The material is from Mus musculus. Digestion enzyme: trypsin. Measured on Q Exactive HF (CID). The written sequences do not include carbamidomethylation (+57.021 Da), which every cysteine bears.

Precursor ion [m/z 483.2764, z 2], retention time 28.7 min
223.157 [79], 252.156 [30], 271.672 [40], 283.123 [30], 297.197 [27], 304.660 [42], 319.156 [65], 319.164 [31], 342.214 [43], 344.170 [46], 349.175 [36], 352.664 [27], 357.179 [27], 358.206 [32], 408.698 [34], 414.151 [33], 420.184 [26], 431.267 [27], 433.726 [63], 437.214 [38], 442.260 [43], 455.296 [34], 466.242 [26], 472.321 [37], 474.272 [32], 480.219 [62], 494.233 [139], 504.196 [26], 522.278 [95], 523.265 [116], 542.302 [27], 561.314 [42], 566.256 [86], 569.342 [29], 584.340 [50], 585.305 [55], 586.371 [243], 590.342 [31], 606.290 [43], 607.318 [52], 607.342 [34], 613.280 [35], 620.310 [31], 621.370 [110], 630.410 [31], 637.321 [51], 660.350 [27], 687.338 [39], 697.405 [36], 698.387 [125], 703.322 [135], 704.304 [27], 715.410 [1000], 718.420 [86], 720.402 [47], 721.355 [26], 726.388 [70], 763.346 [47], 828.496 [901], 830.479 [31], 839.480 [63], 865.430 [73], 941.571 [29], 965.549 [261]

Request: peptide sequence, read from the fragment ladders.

The 2+ precursor at m/z 483.2764 corresponds to a neutral mass of 964.538 Da.

From the C-terminus, the y series, with water plus one proton (19.018) as its origin:
y? 472.321: +453.303 = an unresolved gap
y? 586.371: +114.050 = N
y? 715.410: +129.039 = E
y? 828.496: +113.086 = L/I
End of the y ladder to MH+: 137.05 = H

Beginning at a proton (1.007), read the b ions from the N-terminus:
b? 494.233: +493.226 = an unresolved gap
b? 607.318: +113.085 = L/I
b? 720.402: +113.084 = L/I
Difference between MH+ less water and the last b ion: 227.13 = a gap, perhaps A + R, or L/I + N, or Q + V

So far the sequence reads HLENLL[227.13], with masses in place of the unread parts. L is written for L/I.

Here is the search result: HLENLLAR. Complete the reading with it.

227.13 = AR (calculated 227.138)
The whole peptide comes to 964.545 Da, against 964.538 measured.

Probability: 0.99
Fragment matches:
m/z 715.410: y6
m/z 828.496: y7
m/z 965.549: precursor
m/z 586.371: y5
m/z 494.233: b4
m/z 698.387: y6-NH3
m/z 223.157: a2
m/z 607.318: b5
m/z 720.402: b6
m/z 342.214: y3-NH3
m/z 472.321: y4
m/z 697.405: y6-H2O
m/z 455.296: y4-NH3
m/z 358.206: y6++
m/z 474.272: precursor-H2O++
m/z 569.342: y5-NH3
m/z 357.179: int(LEN)
m/z 466.242: a4